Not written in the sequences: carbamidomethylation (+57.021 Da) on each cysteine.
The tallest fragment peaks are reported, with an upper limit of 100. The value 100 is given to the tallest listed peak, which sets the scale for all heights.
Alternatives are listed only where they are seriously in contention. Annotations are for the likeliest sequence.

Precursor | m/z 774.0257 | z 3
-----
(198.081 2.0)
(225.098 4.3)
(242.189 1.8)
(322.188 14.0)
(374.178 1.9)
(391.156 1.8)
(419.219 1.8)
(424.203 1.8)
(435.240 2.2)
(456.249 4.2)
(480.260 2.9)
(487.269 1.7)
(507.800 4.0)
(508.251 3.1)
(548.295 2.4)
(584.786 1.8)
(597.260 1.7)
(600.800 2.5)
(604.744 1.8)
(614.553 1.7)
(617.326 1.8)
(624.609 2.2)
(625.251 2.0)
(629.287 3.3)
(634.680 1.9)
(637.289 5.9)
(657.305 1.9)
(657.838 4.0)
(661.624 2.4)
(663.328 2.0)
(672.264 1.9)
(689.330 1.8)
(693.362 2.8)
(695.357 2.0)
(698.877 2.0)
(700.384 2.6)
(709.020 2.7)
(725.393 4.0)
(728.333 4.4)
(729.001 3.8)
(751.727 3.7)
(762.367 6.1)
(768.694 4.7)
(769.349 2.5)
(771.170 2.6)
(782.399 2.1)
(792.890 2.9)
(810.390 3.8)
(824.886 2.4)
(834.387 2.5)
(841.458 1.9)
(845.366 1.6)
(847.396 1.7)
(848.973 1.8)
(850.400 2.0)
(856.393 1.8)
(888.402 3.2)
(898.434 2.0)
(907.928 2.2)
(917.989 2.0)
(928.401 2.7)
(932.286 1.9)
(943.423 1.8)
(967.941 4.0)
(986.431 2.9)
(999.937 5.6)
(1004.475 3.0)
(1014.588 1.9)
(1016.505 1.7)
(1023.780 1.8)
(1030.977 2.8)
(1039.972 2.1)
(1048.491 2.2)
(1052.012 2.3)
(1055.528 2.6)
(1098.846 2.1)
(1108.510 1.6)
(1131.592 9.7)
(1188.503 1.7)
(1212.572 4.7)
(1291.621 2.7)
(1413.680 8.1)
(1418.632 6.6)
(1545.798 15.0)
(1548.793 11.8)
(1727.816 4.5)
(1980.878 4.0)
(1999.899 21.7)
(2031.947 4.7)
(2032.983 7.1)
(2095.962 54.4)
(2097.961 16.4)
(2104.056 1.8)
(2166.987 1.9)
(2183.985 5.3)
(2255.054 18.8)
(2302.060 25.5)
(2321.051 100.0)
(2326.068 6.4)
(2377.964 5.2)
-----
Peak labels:
mz,ion
322.188,y2 +FR
508.251,y4 +AD
637.289,y5 +E
584.786,y9++
943.423,y15++
2095.962,y17 +PI
1048.491,y17++
728.333,y18+++ +S
225.098,b2 +HS
435.240,b4 +PI
999.937,b17++
1004.475,y8-NH3
1039.972,y17-NH3++
1980.878,b17-H2O
What it could be:
#1 HSPICHTTM[+15.9949]AFLRDEADFR - 90%
Cleavages seen: 7 of 18
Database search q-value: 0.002
Organism: Homo sapiens
Measured neutral mass: 2319.055 Da
Order taken from the database: P3-I4, C5-A10, F11-D14, A16-D17, F18-R19

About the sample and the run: The sample was sourced from Homo sapiens. The digest was prepared with trypsin. Instrument = maXis.